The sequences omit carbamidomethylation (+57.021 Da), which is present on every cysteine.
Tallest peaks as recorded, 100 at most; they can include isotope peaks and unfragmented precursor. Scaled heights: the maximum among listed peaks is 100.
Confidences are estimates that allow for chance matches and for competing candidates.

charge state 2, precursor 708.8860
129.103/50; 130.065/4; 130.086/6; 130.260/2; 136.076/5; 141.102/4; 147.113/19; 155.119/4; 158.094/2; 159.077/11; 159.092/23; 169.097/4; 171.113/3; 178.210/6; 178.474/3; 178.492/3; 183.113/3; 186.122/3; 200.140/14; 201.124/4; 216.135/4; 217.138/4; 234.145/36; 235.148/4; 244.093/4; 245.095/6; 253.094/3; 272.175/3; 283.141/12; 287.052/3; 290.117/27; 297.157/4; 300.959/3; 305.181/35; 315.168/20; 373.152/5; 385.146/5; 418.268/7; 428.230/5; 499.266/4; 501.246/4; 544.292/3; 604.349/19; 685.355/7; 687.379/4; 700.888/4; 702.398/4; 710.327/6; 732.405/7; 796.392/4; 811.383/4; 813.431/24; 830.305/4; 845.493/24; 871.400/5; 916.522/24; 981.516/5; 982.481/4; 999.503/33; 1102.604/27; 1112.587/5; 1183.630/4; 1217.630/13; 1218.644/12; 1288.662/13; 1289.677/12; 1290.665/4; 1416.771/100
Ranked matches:
* KADWALQWIASK [99%]
Molecular formula: C67H101N17O17
Intensity explained: 77%
Backbone bonds with an ion: 11 of 11
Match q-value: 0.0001
Protein match: ribonucleoside-diphosphate reductase (LOC113496347, A0A7E5VSQ2)
Organism: Trichoplusia ni
Order not fixed by the main ion series: none
Fragment ions:
- y1, 147.113
- y2, 234.145
- y3, 305.181
- y4, 418.268
- y5, 604.349
- y6, 732.405
- y7, 845.493
- y8, 916.522
- y9, 1102.604
- y10, 1217.630
- y11, 1288.662
- b2, 200.140
- b3, 315.168
- b4, 501.246
- b6, 685.355
- b7, 813.431
- b8, 999.503
- b9, 1112.587
- b10, 1183.630
- y1-H2O, 129.103
- y1-NH3, 130.086
- y2-H2O, 216.135
- b2-NH3, 183.113
- b3-H2O, 297.157
- b7-NH3, 796.392
- b8-NH3, 982.481
- prec, 1416.771
- internal-AS, 159.077
- internal-ADW, 373.152
- internal-LQW, 428.230
- internal-WALQ, 499.266
- immonium W, 159.092
- y2 13C, 235.148
- y10 13C, 1218.644

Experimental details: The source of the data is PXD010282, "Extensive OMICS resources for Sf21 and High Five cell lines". Species listed for the study: Spodoptera frugiperda and Trichoplusia ni. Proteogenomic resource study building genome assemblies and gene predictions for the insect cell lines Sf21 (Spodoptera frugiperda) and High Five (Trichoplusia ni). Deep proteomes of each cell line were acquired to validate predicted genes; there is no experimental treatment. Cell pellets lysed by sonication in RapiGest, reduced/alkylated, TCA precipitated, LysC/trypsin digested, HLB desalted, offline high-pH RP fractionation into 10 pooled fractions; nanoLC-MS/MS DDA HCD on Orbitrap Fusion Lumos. Recorded for this sample: strain: High Five; material: cells; extract: tryptic peptides, high pH reversed-phase prefractionated; method: MaxQuant Andromeda peak list, HCD FTMS. Digestion enzyme: trypsin. Processing: isotope clusters collapsed and converted to charge 1; other peaks left as measured.